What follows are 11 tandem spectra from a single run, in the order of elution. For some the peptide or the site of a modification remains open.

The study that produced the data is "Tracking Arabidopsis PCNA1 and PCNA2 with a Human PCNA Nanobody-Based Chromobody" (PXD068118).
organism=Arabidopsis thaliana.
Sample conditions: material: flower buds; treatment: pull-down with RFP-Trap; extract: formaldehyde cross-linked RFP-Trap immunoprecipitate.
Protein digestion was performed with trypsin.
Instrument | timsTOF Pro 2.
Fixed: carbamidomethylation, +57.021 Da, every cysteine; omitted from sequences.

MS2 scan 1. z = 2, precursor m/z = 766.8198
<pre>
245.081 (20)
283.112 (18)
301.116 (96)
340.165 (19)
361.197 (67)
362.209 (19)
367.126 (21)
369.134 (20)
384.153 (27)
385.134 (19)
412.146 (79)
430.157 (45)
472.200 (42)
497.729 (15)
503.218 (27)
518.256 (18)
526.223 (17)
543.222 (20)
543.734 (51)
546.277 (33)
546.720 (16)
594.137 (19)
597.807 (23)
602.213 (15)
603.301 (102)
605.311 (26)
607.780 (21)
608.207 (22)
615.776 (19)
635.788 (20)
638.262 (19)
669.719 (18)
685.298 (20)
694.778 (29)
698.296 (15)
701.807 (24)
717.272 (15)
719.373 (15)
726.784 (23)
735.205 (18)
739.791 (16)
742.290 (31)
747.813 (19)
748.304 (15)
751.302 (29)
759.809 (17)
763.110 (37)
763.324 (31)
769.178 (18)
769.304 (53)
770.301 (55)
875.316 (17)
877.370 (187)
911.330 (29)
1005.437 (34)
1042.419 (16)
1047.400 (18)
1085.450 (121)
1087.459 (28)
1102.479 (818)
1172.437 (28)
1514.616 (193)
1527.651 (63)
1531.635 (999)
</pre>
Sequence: EN(deam)GQPQNCGGQWR with an M+1 precursor (prob. 90%)
Chemical formula: C61H90N22O23S
Calculated monoisotopic mass: 1530.6270 Da
Cleavages seen: 10 of 12
Order taken from the database: G10-Q11, W12-R13
Annotation:
<pre>
245.081 (20) (b2)
283.112 (18) (?)
301.116 (96) (int. N(deam)GQ)
340.165 (19) (?)
361.197 (67) (y2)
362.209 (19) (?)
367.126 (21) (?)
369.134 (20) (?)
384.153 (27) (?)
385.134 (19) (?)
412.146 (79) (b4-18)
430.157 (45) (b4)
472.200 (42) (?)
497.729 (15) (?)
503.218 (27) (y8^2)
518.256 (18) (?)
526.223 (17) (?)
543.222 (20) (y9-17^2)
543.734 (51) (?)
546.277 (33) (y4)
546.720 (16) (?)
594.137 (19) (?)
597.807 (23) (?)
602.213 (15) (?)
603.301 (102) (y5)
605.311 (26) (?)
607.780 (21) (?)
608.207 (22) (?)
615.776 (19) (y10^2)
635.788 (20) (?)
638.262 (19) (?)
669.719 (18) (?)
685.298 (20) (?)
694.778 (29) (?)
698.296 (15) (?)
701.807 (24) (y12^2)
717.272 (15) (?)
719.373 (15) (?)
726.784 (23) (?)
735.205 (18) (?)
739.791 (16) (?)
742.290 (31) (?)
747.813 (19) (?)
748.304 (15) (?)
751.302 (29) (b7-18)
759.809 (17) (?)
763.110 (37) (?)
763.324 (31) (y6)
769.178 (18) (?)
769.304 (53) (b7)
770.301 (55) (b7 M+1)
875.316 (17) (?)
877.370 (187) (y7)
911.330 (29) (b8-18)
1005.437 (34) (y8)
1042.419 (16) (?)
1047.400 (18) (?)
1085.450 (121) (y9-17)
1087.459 (28) (?)
1102.479 (818) (y9)
1172.437 (28) (?)
1514.616 (193) (?)
1527.651 (63) (?)
1531.635 (999) (prec)
</pre>

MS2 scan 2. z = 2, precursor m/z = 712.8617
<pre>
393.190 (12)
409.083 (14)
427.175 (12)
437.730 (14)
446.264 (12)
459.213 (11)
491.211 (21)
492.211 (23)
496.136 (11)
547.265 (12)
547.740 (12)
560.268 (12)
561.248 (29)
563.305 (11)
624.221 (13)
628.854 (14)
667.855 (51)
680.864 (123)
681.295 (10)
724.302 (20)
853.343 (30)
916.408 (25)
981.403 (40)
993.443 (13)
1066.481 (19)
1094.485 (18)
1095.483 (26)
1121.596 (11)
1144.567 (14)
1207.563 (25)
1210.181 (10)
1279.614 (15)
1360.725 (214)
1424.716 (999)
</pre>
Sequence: M(ox)RQEYEQLIAK (prob. 90%)
Chemical formula: C61H101N17O20S
Calculated monoisotopic mass: 1423.7130 Da
Precursor error: -2.9 ppm
Cleavages seen: 6 of 10
Cleavage: one end was not made by the enzyme
Order taken from the database: M1-E4, A10-K11
Annotation:
<pre>
393.190 (12) (?)
409.083 (14) (?)
427.175 (12) (b6^2)
437.730 (14) (?)
446.264 (12) (?)
459.213 (11) (?)
491.211 (21) (b7^2)
492.211 (23) (?)
496.136 (11) (?)
547.265 (12) (?)
547.740 (12) (b8^2)
560.268 (12) (?)
561.248 (29) (b4)
563.305 (11) (?)
624.221 (13) (?)
628.854 (14) (?)
667.855 (51) (?)
680.864 (123) (prec-64^2)
681.295 (10) (?)
724.302 (20) (b5)
853.343 (30) (b6)
916.408 (25) (?)
981.403 (40) (b7)
993.443 (13) (?)
1066.481 (19) (?)
1094.485 (18) (b8)
1095.483 (26) (?)
1121.596 (11) (?)
1144.567 (14) (?)
1207.563 (25) (b9)
1210.181 (10) (?)
1279.614 (15) (?)
1360.725 (214) (?)
1424.716 (999) (prec)
</pre>

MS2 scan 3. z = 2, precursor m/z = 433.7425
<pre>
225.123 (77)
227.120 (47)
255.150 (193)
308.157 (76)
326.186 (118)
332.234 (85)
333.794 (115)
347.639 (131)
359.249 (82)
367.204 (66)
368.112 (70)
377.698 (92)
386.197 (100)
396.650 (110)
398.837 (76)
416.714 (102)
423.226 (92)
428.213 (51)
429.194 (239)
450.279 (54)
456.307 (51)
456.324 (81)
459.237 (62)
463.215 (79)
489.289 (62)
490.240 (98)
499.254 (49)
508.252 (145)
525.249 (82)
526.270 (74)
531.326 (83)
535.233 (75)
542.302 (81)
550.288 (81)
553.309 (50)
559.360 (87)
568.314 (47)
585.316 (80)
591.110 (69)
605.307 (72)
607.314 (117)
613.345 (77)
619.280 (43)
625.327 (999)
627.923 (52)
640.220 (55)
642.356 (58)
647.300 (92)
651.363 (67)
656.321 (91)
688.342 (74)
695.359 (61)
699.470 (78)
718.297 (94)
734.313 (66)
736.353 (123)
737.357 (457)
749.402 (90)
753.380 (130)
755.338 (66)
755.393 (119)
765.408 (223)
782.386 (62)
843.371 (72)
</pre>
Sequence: LQGEIAHV (prob. 99%)
Chemical formula: C38H63N11O12
Calculated monoisotopic mass: 865.4658 Da
Precursor error: +5.4 ppm
Cleavages seen: 7 of 7
Cleavage: one end was not made by the enzyme
Order taken from the database: none
Annotation:
<pre>
225.123 (77) (b2-17)
227.120 (47) (?)
255.150 (193) (y2)
308.157 (76) (?)
326.186 (118) (y3)
332.234 (85) (?)
333.794 (115) (?)
347.639 (131) (?)
359.249 (82) (?)
367.204 (66) (?)
368.112 (70) (?)
377.698 (92) (?)
386.197 (100) (?)
396.650 (110) (?)
398.837 (76) (?)
416.714 (102) (?)
423.226 (92) (?)
428.213 (51) (b4)
429.194 (239) (?)
450.279 (54) (?)
456.307 (51) (?)
456.324 (81) (?)
459.237 (62) (?)
463.215 (79) (?)
489.289 (62) (?)
490.240 (98) (?)
499.254 (49) (?)
508.252 (145) (?)
525.249 (82) (?)
526.270 (74) (?)
531.326 (83) (?)
535.233 (75) (?)
542.302 (81) (?)
550.288 (81) (y5-18)
553.309 (50) (?)
559.360 (87) (?)
568.314 (47) (y5)
585.316 (80) (?)
591.110 (69) (?)
605.307 (72) (?)
607.314 (117) (y6-18)
613.345 (77) (?)
619.280 (43) (?)
625.327 (999) (y6)
627.923 (52) (?)
640.220 (55) (?)
642.356 (58) (?)
647.300 (92) (?)
651.363 (67) (?)
656.321 (91) (?)
688.342 (74) (?)
695.359 (61) (?)
699.470 (78) (?)
718.297 (94) (?)
734.313 (66) (?)
736.353 (123) (y7-17)
737.357 (457) (?)
749.402 (90) (b7)
753.380 (130) (y7)
755.338 (66) (?)
755.393 (119) (?)
765.408 (223) (?)
782.386 (62) (?)
843.371 (72) (?)
</pre>

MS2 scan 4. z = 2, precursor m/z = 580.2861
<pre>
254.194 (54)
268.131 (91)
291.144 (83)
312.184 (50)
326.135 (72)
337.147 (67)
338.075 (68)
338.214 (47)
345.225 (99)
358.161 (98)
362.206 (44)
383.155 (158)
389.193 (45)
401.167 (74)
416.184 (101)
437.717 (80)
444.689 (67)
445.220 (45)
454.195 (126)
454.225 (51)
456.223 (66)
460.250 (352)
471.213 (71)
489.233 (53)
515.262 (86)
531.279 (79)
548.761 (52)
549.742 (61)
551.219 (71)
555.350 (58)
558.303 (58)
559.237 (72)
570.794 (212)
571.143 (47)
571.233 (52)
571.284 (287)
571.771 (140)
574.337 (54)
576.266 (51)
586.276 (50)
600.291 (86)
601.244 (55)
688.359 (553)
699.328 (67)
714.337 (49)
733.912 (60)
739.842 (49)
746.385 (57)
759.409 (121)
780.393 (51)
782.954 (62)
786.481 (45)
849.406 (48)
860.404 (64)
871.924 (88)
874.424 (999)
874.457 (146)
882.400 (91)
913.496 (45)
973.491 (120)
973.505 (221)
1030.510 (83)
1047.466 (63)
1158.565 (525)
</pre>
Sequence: Q(deam)GVDADIN(deam)GLR (prob. 50%) / QGVDADIN(deam)GLR with an M+1 precursor (prob. 45%)
The extra dalton could be deamidation or an isotope peak.
Annotation under the best match:
<pre>
254.194 (54) (?)
268.131 (91) (b3-18)
291.144 (83) (?)
312.184 (50) (?)
326.135 (72) (?)
337.147 (67) (?)
338.075 (68) (?)
338.214 (47) (?)
345.225 (99) (y3)
358.161 (98) (?)
362.206 (44) (?)
383.155 (158) (b4-18)
389.193 (45) (?)
401.167 (74) (b4)
416.184 (101) (?)
437.717 (80) (y8^2)
444.689 (67) (?)
445.220 (45) (?)
454.195 (126) (b5-18)
454.225 (51) (?)
456.223 (66) (?)
460.250 (352) (y4)
471.213 (71) (?)
489.233 (53) (?)
515.262 (86) (?)
531.279 (79) (?)
548.761 (52) (?)
549.742 (61) (?)
551.219 (71) (?)
555.350 (58) (?)
558.303 (58) (?)
559.237 (72) (?)
570.794 (212) (?)
571.143 (47) (?)
571.233 (52) (?)
571.284 (287) (prec-18^2)
571.771 (140) (prec-17^2)
574.337 (54) (?)
576.266 (51) (?)
586.276 (50) (?)
600.291 (86) (?)
601.244 (55) (?)
688.359 (553) (y6)
699.328 (67) (?)
714.337 (49) (?)
733.912 (60) (?)
739.842 (49) (?)
746.385 (57) (?)
759.409 (121) (y7)
780.393 (51) (?)
782.954 (62) (?)
786.481 (45) (?)
849.406 (48) (?)
860.404 (64) (?)
871.924 (88) (?)
874.424 (999) (y8)
874.457 (146) (?)
882.400 (91) (?)
913.496 (45) (?)
973.491 (120) (y9)
973.505 (221) (?)
1030.510 (83) (y10)
1047.466 (63) (?)
1158.565 (525) (?)
</pre>

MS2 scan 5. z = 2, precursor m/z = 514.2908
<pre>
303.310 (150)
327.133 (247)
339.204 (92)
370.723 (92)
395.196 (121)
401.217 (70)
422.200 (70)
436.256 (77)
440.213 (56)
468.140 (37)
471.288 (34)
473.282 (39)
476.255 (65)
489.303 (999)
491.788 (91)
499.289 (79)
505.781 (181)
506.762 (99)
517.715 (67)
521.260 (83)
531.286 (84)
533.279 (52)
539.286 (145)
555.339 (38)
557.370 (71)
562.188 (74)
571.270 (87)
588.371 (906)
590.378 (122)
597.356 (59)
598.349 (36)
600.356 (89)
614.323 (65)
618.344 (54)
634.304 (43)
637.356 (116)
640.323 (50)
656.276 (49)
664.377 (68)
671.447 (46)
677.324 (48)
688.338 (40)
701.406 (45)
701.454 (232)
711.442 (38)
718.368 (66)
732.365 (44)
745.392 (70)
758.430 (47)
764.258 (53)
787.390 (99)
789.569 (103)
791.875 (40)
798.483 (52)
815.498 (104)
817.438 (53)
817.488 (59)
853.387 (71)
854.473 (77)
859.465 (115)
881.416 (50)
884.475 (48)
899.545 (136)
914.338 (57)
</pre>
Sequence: (+26)-EGNIVTQIK (prob. 85%)
Calculated monoisotopic mass: 1026.5710 Da
Precursor error: -3.8 ppm
Cleavages seen: 5 of 8
Order taken from the database: E1-G2, Q7-K9
Annotation:
<pre>
303.310 (150) (?)
327.133 (247) (b3)
339.204 (92) (?)
370.723 (92) (?)
395.196 (121) (?)
401.217 (70) (?)
422.200 (70) (b4-18)
436.256 (77) (?)
440.213 (56) (b4)
468.140 (37) (?)
471.288 (34) (y4-18)
473.282 (39) (?)
476.255 (65) (?)
489.303 (999) (y4)
491.788 (91) (?)
499.289 (79) (?)
505.781 (181) (prec-17^2)
506.762 (99) (?)
517.715 (67) (?)
521.260 (83) (?)
531.286 (84) (?)
533.279 (52) (?)
539.286 (145) (b5)
555.339 (38) (?)
557.370 (71) (?)
562.188 (74) (?)
571.270 (87) (?)
588.371 (906) (y5)
590.378 (122) (?)
597.356 (59) (?)
598.349 (36) (?)
600.356 (89) (?)
614.323 (65) (?)
618.344 (54) (?)
634.304 (43) (?)
637.356 (116) (?)
640.323 (50) (b6)
656.276 (49) (?)
664.377 (68) (?)
671.447 (46) (?)
677.324 (48) (?)
688.338 (40) (?)
701.406 (45) (?)
701.454 (232) (y6)
711.442 (38) (?)
718.368 (66) (?)
732.365 (44) (?)
745.392 (70) (?)
758.430 (47) (?)
764.258 (53) (?)
787.390 (99) (?)
789.569 (103) (?)
791.875 (40) (?)
798.483 (52) (?)
815.498 (104) (y7)
817.438 (53) (?)
817.488 (59) (?)
853.387 (71) (?)
854.473 (77) (?)
859.465 (115) (?)
881.416 (50) (?)
884.475 (48) (?)
899.545 (136) (?)
914.338 (57) (?)
</pre>

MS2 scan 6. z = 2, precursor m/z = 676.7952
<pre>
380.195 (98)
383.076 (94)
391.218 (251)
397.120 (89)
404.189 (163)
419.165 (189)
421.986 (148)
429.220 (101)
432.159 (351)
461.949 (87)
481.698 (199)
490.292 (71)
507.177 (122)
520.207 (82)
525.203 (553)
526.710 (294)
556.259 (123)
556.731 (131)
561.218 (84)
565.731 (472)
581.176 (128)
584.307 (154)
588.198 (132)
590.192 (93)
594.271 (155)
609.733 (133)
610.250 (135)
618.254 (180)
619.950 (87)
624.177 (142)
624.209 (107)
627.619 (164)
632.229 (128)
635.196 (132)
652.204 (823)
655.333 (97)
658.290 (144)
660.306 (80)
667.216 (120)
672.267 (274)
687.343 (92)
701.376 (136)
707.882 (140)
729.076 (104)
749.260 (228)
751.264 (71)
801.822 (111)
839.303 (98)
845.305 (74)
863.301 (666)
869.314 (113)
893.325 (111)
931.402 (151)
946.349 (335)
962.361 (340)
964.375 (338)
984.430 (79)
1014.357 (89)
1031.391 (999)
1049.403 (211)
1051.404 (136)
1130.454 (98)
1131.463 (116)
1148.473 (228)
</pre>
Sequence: M(ox)SGECAPNVSVSV (prob. 99%)
Chemical formula: C53H89N15O22S2
Calculated monoisotopic mass: 1351.5748 Da
Precursor error: +0.8 ppm
Cleavages seen: 7 of 12
Cleavage: one end was not made by the enzyme
Order taken from the database: M1-C5, S12-V13
Annotation:
<pre>
380.195 (98) (?)
383.076 (94) (?)
391.218 (251) (y4)
397.120 (89) (?)
404.189 (163) (?)
419.165 (189) (?)
421.986 (148) (?)
429.220 (101) (?)
432.159 (351) (?)
461.949 (87) (?)
481.698 (199) (?)
490.292 (71) (y5)
507.177 (122) (?)
520.207 (82) (?)
525.203 (553) (?)
526.710 (294) (?)
556.259 (123) (?)
556.731 (131) (?)
561.218 (84) (?)
565.731 (472) (?)
581.176 (128) (b5)
584.307 (154) (int. PNVSVS)
588.198 (132) (?)
590.192 (93) (?)
594.271 (155) (?)
609.733 (133) (?)
610.250 (135) (?)
618.254 (180) (?)
619.950 (87) (?)
624.177 (142) (?)
624.209 (107) (a6)
627.619 (164) (?)
632.229 (128) (?)
635.196 (132) (?)
652.204 (823) (b6)
655.333 (97) (?)
658.290 (144) (?)
660.306 (80) (?)
667.216 (120) (?)
672.267 (274) (?)
687.343 (92) (?)
701.376 (136) (y7)
707.882 (140) (?)
729.076 (104) (?)
749.260 (228) (b7)
751.264 (71) (?)
801.822 (111) (?)
839.303 (98) (?)
845.305 (74) (b8-18)
863.301 (666) (b8)
869.314 (113) (?)
893.325 (111) (?)
931.402 (151) (?)
946.349 (335) (?)
962.361 (340) (b9)
964.375 (338) (?)
984.430 (79) (?)
1014.357 (89) (?)
1031.391 (999) (b10-18)
1049.403 (211) (b10)
1051.404 (136) (?)
1130.454 (98) (b11-18)
1131.463 (116) (b11-17)
1148.473 (228) (b11)
</pre>

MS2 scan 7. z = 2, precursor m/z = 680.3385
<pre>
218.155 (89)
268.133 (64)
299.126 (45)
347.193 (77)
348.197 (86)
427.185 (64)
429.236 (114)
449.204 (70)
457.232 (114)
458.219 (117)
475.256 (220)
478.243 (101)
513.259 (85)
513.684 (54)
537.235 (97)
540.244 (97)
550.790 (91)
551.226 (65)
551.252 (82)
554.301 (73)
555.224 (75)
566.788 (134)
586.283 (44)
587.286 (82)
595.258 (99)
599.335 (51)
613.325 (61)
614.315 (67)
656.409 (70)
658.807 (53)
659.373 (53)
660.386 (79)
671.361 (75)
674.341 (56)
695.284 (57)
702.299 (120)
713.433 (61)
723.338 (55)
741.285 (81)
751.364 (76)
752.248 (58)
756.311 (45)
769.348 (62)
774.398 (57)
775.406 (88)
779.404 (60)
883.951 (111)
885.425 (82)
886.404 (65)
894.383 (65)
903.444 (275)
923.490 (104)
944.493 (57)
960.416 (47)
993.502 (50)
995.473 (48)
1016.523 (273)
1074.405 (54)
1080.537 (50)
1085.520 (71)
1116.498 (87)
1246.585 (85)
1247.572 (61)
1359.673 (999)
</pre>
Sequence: LN(deam)DLEDALQQ(deam)AK (prob. 95%)
Chemical formula: C57H94N14O24
Calculated monoisotopic mass: 1358.6565 Da
Precursor error: +4.3 ppm
Cleavages seen: 7 of 11
Order taken from the database: N2-D3, A7-L8, Q10-K12
Annotation:
<pre>
218.155 (89) (?)
268.133 (64) (?)
299.126 (45) (?)
347.193 (77) (y3)
348.197 (86) (?)
427.185 (64) (?)
429.236 (114) (a4)
449.204 (70) (?)
457.232 (114) (b4)
458.219 (117) (y4-17)
475.256 (220) (y4)
478.243 (101) (?)
513.259 (85) (?)
513.684 (54) (?)
537.235 (97) (?)
540.244 (97) (?)
550.790 (91) (?)
551.226 (65) (?)
551.252 (82) (?)
554.301 (73) (?)
555.224 (75) (?)
566.788 (134) (?)
586.283 (44) (b5)
587.286 (82) (?)
595.258 (99) (?)
599.335 (51) (?)
613.325 (61) (?)
614.315 (67) (?)
656.409 (70) (?)
658.807 (53) (?)
659.373 (53) (y6)
660.386 (79) (?)
671.361 (75) (?)
674.341 (56) (?)
695.284 (57) (?)
702.299 (120) (?)
713.433 (61) (?)
723.338 (55) (?)
741.285 (81) (?)
751.364 (76) (?)
752.248 (58) (?)
756.311 (45) (?)
769.348 (62) (?)
774.398 (57) (y7)
775.406 (88) (?)
779.404 (60) (?)
883.951 (111) (?)
885.425 (82) (b8)
886.404 (65) (y8-17)
894.383 (65) (?)
903.444 (275) (y8)
923.490 (104) (?)
944.493 (57) (?)
960.416 (47) (?)
993.502 (50) (?)
995.473 (48) (b9-18)
1016.523 (273) (y9)
1074.405 (54) (?)
1080.537 (50) (?)
1085.520 (71) (?)
1116.498 (87) (?)
1246.585 (85) (y11)
1247.572 (61) (?)
1359.673 (999) (prec)
</pre>

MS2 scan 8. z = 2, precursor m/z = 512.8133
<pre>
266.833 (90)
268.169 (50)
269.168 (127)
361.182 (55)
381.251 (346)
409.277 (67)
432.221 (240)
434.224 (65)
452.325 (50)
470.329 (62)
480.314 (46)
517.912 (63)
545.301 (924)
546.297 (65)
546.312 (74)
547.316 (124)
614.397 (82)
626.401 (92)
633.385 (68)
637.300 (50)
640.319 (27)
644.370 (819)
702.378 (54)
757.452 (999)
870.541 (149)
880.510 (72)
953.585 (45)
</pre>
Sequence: (+26)-AGIIVLAEGR (prob. 80%)
Annotation:
<pre>
266.833 (90) (?)
268.169 (50) (b3)
269.168 (127) (?)
361.182 (55) (y3)
381.251 (346) (b4)
409.277 (67) (?)
432.221 (240) (y4)
434.224 (65) (?)
452.325 (50) (a5)
470.329 (62) (?)
480.314 (46) (b5)
517.912 (63) (?)
545.301 (924) (y5)
546.297 (65) (?)
546.312 (74) (?)
547.316 (124) (?)
614.397 (82) (?)
626.401 (92) (?)
633.385 (68) (?)
637.300 (50) (?)
640.319 (27) (?)
644.370 (819) (y6)
702.378 (54) (?)
757.452 (999) (y7)
870.541 (149) (y8)
880.510 (72) (?)
953.585 (45) (?)
</pre>

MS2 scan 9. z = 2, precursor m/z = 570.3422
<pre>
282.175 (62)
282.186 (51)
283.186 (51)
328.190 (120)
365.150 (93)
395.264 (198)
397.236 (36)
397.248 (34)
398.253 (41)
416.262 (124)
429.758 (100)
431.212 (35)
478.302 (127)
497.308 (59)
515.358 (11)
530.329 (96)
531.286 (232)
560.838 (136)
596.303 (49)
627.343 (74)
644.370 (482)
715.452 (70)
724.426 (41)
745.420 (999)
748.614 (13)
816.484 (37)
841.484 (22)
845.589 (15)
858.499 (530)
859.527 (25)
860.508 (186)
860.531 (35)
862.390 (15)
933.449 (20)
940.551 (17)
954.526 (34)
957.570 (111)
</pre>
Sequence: (+26)-VGVITIDQLR (prob. 85%)
Calculated monoisotopic mass: 1138.6710 Da
Precursor error: -1.0 ppm
Cleavages seen: 6 of 9
Order taken from the database: V1-G2, Q8-R10
Annotation:
<pre>
282.175 (62) (?)
282.186 (51) (b3)
283.186 (51) (?)
328.190 (120) (?)
365.150 (93) (?)
395.264 (198) (b4)
397.236 (36) (?)
397.248 (34) (?)
398.253 (41) (y3-18)
416.262 (124) (y3)
429.758 (100) (y7^2)
431.212 (35) (?)
478.302 (127) (b5-18)
497.308 (59) (?)
515.358 (11) (?)
530.329 (96) (?)
531.286 (232) (y4)
560.838 (136) (?)
596.303 (49) (?)
627.343 (74) (y5-17)
644.370 (482) (y5)
715.452 (70) (?)
724.426 (41) (b7)
745.420 (999) (y6)
748.614 (13) (?)
816.484 (37) (?)
841.484 (22) (y7-17)
845.589 (15) (?)
858.499 (530) (y7)
859.527 (25) (?)
860.508 (186) (?)
860.531 (35) (?)
862.390 (15) (?)
933.449 (20) (?)
940.551 (17) (y8-17)
954.526 (34) (?)
957.570 (111) (y8)
</pre>

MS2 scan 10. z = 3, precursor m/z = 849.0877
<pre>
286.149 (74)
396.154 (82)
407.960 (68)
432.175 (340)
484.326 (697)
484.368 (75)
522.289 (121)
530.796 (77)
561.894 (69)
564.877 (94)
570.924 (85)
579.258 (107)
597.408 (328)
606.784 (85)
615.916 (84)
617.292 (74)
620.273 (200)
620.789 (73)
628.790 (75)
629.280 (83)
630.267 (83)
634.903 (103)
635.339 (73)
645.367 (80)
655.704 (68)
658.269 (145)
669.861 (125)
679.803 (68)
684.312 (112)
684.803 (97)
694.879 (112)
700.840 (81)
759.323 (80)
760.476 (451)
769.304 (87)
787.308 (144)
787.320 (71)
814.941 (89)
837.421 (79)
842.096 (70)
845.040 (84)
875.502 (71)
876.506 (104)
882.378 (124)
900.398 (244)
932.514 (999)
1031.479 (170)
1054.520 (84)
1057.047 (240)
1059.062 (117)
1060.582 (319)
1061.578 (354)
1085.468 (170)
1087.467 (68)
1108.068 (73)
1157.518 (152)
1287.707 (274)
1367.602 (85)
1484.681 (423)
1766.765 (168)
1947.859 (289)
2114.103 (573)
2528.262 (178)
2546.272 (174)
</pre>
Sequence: AGDSTPEELANATQVQGDYLPIVR with an M+1 precursor (prob. 75%) / AGDSTPEELAN(deam)ATQVQGDYLPIVR (prob. 10%)
The extra dalton could be deamidation or an isotope peak.
Annotation under the best match:
<pre>
286.149 (74) (?)
396.154 (82) (?)
407.960 (68) (?)
432.175 (340) (b5)
484.326 (697) (y4)
484.368 (75) (?)
522.289 (121) (y9-17^2)
530.796 (77) (y9^2)
561.894 (69) (?)
564.877 (94) (?)
570.924 (85) (?)
579.258 (107) (?)
597.408 (328) (y5)
606.784 (85) (?)
615.916 (84) (?)
617.292 (74) (?)
620.273 (200) (?)
620.789 (73) (?)
628.790 (75) (?)
629.280 (83) (?)
630.267 (83) (?)
634.903 (103) (?)
635.339 (73) (?)
645.367 (80) (?)
655.704 (68) (?)
658.269 (145) (b7)
669.861 (125) (?)
679.803 (68) (?)
684.312 (112) (?)
684.803 (97) (?)
694.879 (112) (y12^2)
700.840 (81) (?)
759.323 (80) (?)
760.476 (451) (y6)
769.304 (87) (b8-18)
787.308 (144) (b8)
787.320 (71) (?)
814.941 (89) (?)
837.421 (79) (?)
842.096 (70) (?)
845.040 (84) (?)
875.502 (71) (y7)
876.506 (104) (y7 M+1)
882.378 (124) (b9-18)
900.398 (244) (b9)
932.514 (999) (y8)
1031.479 (170) (?)
1054.520 (84) (?)
1057.047 (240) (y19^2)
1059.062 (117) (?)
1060.582 (319) (y9)
1061.578 (354) (y9 M+1)
1085.468 (170) (b11)
1087.467 (68) (?)
1108.068 (73) (?)
1157.518 (152) (?)
1287.707 (274) (y11)
1367.602 (85) (b14-18)
1484.681 (423) (b15)
1766.765 (168) (b18-18)
1947.859 (289) (b19)
2114.103 (573) (?)
2528.262 (178) (?)
2546.272 (174) (?)
</pre>

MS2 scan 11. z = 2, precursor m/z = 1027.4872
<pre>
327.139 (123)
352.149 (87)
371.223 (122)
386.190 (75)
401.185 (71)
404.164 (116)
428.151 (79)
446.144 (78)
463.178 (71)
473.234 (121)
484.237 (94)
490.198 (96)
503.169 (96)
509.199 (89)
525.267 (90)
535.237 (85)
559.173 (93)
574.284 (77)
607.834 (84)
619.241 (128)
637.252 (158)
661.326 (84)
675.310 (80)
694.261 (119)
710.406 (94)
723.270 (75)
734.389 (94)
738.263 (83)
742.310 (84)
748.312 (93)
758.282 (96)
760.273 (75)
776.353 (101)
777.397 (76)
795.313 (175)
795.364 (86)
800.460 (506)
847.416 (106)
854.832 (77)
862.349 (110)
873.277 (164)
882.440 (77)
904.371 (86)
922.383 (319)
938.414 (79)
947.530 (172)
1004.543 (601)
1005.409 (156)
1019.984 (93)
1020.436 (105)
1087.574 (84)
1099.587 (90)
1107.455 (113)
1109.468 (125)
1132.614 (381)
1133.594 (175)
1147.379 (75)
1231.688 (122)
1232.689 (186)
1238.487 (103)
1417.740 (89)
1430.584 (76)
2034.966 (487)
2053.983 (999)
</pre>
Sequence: SGDTFEGEVQGFN(deam)GGGLLIR (prob. 80%)
Annotation:
<pre>
327.139 (123) (?)
352.149 (87) (?)
371.223 (122) (?)
386.190 (75) (?)
401.185 (71) (?)
404.164 (116) (?)
428.151 (79) (?)
446.144 (78) (?)
463.178 (71) (int. FEGE)
473.234 (121) (?)
484.237 (94) (?)
490.198 (96) (b5-18)
503.169 (96) (?)
509.199 (89) (?)
525.267 (90) (?)
535.237 (85) (?)
559.173 (93) (?)
574.284 (77) (?)
607.834 (84) (y12-17^2)
619.241 (128) (b6-18)
637.252 (158) (b6)
661.326 (84) (?)
675.310 (80) (?)
694.261 (119) (b7)
710.406 (94) (?)
723.270 (75) (?)
734.389 (94) (?)
738.263 (83) (?)
742.310 (84) (?)
748.312 (93) (?)
758.282 (96) (?)
760.273 (75) (?)
776.353 (101) (?)
777.397 (76) (?)
795.313 (175) (?)
795.364 (86) (?)
800.460 (506) (y8)
847.416 (106) (y16^2)
854.832 (77) (?)
862.349 (110) (?)
873.277 (164) (?)
882.440 (77) (?)
904.371 (86) (b9-18)
922.383 (319) (b9)
938.414 (79) (?)
947.530 (172) (y9)
1004.543 (601) (y10)
1005.409 (156) (?)
1019.984 (93) (?)
1020.436 (105) (?)
1087.574 (84) (?)
1099.587 (90) (?)
1107.455 (113) (b11)
1109.468 (125) (?)
1132.614 (381) (y11)
1133.594 (175) (?)
1147.379 (75) (?)
1231.688 (122) (y12)
1232.689 (186) (y12 M+1)
1238.487 (103) (?)
1417.740 (89) (y14)
1430.584 (76) (?)
2034.966 (487) (?)
2053.983 (999) (prec)
</pre>